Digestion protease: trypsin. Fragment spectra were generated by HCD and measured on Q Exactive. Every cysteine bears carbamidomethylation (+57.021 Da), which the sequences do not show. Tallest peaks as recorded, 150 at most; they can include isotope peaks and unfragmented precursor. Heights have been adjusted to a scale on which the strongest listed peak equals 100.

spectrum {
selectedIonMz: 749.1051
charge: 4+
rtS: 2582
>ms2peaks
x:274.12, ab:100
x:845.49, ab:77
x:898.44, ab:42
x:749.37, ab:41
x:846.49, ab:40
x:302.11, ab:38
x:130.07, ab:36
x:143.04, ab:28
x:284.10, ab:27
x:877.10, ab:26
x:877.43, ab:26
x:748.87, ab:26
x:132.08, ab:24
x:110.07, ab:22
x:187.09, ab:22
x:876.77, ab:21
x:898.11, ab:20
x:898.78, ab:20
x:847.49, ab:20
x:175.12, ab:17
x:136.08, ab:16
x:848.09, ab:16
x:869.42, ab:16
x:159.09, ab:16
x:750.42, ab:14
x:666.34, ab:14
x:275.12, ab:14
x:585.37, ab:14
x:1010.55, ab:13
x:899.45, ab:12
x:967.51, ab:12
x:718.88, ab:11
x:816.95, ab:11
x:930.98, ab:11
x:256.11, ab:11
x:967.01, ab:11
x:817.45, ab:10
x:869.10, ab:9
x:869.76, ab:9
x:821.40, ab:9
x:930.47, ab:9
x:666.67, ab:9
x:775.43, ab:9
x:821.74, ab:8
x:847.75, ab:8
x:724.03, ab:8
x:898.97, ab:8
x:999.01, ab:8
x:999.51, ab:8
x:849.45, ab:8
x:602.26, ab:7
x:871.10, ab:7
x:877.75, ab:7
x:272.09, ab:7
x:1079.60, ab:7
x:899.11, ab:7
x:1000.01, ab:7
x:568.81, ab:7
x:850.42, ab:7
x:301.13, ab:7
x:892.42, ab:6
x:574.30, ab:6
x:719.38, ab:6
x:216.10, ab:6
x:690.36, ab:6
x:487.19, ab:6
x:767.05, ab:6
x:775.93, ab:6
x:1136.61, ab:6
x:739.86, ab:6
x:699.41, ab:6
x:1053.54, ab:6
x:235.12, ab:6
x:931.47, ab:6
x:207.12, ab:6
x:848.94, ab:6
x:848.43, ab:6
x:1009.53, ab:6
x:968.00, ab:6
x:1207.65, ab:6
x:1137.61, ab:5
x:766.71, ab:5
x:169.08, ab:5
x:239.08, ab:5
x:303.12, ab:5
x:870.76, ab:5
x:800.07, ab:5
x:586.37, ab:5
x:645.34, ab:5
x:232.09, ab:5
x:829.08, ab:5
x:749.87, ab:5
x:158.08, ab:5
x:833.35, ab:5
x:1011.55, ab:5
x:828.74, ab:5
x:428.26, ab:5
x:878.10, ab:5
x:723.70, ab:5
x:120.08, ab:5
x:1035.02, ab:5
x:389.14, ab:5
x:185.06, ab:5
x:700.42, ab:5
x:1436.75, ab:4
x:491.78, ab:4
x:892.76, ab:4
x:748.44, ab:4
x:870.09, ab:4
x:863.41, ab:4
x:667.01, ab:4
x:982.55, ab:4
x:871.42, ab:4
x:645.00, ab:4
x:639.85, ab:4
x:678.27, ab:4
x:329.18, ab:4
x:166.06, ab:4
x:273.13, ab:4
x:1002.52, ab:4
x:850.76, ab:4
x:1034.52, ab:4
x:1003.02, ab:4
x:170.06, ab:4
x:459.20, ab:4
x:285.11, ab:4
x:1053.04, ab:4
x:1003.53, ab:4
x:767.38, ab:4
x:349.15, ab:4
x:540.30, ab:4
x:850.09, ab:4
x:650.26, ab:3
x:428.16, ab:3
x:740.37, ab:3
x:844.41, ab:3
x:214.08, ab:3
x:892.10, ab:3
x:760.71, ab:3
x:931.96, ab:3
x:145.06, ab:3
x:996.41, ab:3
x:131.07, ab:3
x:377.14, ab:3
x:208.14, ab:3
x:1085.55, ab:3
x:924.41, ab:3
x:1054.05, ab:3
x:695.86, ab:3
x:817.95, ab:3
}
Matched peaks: 175.12 y1; 585.37 y5; 845.49 y7; 982.55 y8; 491.78 y8²⁺; 1079.60 y9; 540.30 y9²⁺; 1136.61 y10; 568.81 y10²⁺; 1207.65 y11; 639.85 y12²⁺; 1436.75 y14; 718.88 y14²⁺; 775.43 y15²⁺; 930.47 y17²⁺; 999.01 y18²⁺; 666.34 y18³⁺; 1034.52 y19²⁺; 723.70 y20³⁺; 766.71 y21³⁺; 850.09 y23³⁺; 869.10 y24³⁺; 898.11 y25³⁺; 302.11 b2; 389.14 b3; 967.01 y18-CH4SO²⁺; 1002.52 y19-CH4SO²⁺; 284.10 b2-H2O; 428.16 b4-H2O; 274.12 a2; 145.06 internal-SG; 207.12 internal-PH-CO; 214.08 internal-SGS-H2O; 232.09 internal-SGS; 235.12 internal-PH; 273.13 internal-HY-CO; 301.13 internal-HY; 110.07 immonium H; 136.08 immonium Y; 159.09 immonium W; 275.12 a2 iso1; 285.11 b2-H2O iso1; 303.12 b2 iso1; 586.37 y5 iso1; 666.67 y18³⁺ iso1; 667.01 y18³⁺ iso2; 719.38 y14²⁺ iso1; 724.03 y20³⁺ iso1; 767.05 y21³⁺ iso1; 767.38 y21³⁺ iso2; 775.93 y15²⁺ iso1; 846.49 y7 iso1; 847.49 y7 iso2; 850.42 y23³⁺ iso1; 850.76 y23³⁺ iso2; 898.44 y25³⁺ iso1; 898.78 y25³⁺ iso2; 899.11 y25³⁺ iso3; 967.51 y18-CH4SO²⁺ iso1; 968.00 y18-CH4SO²⁺ iso2; 999.51 y18²⁺ iso1; 1000.01 y18²⁺ iso2; 1003.02 y19-CH4SO²⁺ iso1; 1035.02 y19²⁺ iso1; 1137.61 y10 iso1
Proposed sequence: DWSGSYETAHYM(+15.99)LGTAAGPHPYPTIVR - 0.99
Modified residues: oxidation on M12 | Calculated mass: 2992.3814 Da | Share of listed intensity explained: 53% | Bond coverage: 18 of 26 | Observed mass: 2992.391 Da | Residues the ladder does not order: D1-W2, S5-Y6, Y11-M12, G14-T15, P21-Y22, P23-V26